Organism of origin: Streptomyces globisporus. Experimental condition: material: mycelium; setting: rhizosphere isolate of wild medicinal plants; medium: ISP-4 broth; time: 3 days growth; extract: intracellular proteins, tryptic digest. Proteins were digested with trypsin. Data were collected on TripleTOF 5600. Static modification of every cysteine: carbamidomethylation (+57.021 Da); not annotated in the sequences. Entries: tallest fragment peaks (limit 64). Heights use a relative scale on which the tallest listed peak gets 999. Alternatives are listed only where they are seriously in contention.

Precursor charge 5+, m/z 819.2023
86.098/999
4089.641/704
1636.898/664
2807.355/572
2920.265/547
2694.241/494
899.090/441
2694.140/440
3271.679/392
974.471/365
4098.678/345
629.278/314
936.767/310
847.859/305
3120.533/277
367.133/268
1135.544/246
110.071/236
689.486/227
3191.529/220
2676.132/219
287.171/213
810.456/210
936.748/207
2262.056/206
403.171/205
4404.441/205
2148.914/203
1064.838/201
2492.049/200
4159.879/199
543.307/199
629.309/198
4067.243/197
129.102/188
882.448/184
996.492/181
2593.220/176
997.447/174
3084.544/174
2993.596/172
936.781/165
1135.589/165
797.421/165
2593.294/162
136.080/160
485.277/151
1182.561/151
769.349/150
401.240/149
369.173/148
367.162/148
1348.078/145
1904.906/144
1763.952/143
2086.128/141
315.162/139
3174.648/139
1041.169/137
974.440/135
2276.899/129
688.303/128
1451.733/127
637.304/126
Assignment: no confident match
Neutral mass: 4090.975 Da